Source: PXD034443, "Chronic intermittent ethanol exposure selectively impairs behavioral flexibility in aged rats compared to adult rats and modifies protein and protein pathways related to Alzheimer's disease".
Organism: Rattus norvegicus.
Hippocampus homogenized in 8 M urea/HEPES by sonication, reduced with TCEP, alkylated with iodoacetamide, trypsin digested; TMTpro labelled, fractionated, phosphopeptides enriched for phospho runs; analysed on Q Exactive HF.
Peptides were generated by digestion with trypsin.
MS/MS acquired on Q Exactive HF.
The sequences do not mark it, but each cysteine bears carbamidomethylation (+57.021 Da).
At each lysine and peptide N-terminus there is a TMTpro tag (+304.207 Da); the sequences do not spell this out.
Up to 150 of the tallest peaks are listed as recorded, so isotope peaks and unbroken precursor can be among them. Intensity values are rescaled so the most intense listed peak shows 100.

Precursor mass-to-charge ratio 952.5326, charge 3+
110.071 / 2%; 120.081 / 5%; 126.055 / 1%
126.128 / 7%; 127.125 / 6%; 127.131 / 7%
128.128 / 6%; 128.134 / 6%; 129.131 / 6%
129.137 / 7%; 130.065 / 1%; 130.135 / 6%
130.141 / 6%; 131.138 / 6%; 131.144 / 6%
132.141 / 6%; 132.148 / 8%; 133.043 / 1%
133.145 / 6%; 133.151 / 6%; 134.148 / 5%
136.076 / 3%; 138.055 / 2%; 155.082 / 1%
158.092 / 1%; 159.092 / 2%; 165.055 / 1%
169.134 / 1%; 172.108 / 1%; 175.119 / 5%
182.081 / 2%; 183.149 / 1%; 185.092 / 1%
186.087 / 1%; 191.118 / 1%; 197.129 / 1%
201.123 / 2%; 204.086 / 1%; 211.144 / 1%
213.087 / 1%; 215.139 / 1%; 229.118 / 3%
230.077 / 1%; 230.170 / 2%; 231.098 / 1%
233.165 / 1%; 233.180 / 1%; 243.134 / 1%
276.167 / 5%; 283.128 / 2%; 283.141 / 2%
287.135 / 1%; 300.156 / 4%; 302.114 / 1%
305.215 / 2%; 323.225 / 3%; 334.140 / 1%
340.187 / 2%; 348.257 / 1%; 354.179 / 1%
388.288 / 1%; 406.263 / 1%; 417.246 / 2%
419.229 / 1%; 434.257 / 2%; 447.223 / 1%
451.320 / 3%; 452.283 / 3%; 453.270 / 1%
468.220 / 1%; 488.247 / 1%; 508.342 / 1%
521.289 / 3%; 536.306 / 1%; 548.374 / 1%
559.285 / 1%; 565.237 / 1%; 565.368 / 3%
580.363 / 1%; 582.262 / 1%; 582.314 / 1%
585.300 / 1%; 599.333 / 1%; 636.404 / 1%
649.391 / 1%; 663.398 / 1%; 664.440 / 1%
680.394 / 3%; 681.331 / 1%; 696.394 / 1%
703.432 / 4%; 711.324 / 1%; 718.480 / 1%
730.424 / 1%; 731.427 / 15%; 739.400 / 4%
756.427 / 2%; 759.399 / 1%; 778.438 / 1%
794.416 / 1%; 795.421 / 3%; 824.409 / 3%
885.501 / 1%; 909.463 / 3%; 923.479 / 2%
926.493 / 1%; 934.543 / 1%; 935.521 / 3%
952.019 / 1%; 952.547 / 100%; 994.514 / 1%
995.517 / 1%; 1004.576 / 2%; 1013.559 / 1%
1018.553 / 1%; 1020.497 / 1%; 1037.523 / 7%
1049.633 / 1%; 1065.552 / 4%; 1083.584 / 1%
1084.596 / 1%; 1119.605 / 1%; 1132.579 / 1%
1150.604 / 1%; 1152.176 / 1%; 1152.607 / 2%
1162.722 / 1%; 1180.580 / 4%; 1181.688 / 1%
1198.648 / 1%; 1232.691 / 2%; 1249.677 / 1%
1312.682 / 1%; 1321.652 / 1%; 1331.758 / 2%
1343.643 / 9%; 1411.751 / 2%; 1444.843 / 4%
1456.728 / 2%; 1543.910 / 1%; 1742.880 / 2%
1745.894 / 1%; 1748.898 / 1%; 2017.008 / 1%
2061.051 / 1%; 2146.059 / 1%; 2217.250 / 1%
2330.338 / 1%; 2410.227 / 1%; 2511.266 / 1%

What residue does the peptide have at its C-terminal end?
Tyrosine (Y).

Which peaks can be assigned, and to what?
reporter ion at 126.128 | reporter ion at 127.125 | reporter ion at 127.131 | reporter ion at 128.128 | reporter ion at 128.134 | reporter ion at 129.131 | reporter ion at 129.137 | reporter ion at 130.135 | reporter ion at 130.141 | reporter ion at 131.138 | reporter ion at 131.144 | reporter ion at 132.141 | reporter ion at 132.148 | reporter ion at 133.145 | reporter ion at 133.151 | reporter ion at 134.148 | imm(Y) at 136.076 | y1 at 182.081 | y2 at 283.128 | int. PGQ at 283.141 | cleaved tag at 305.215 | int. PGQA at 354.179 | a1 at 406.263 | b1 at 434.257 | int. PGQAN at 468.220 | b2 at 521.289 | int. PGQANN at 582.262 | a4 at 703.432 | b4 at 731.427 | b6 at 885.501 | y8 at 1004.576 | b7 at 1013.559 | y9 at 1119.605 | b9 at 1198.648 | y10 at 1232.691 | b10 at 1312.682 | y11 at 1331.758 | b11 at 1411.751 | y12 at 1444.843 | y13 at 1543.910

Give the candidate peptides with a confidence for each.
1. ESPLPGQANNVLVLDRPLLIETY (0.99)

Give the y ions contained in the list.
y1, y2, y8, y9, y10, y11, y12 and y13.

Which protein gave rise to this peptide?
Tumor protein p63-regulated gene 1-like protein (Tprg1l, A8WCF8), residues 220 to 242.

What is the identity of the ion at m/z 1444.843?
m/z 1444.843 is labelled y12, which refers to the last 12 residues (LVLDRPLLIETY), charge 1+.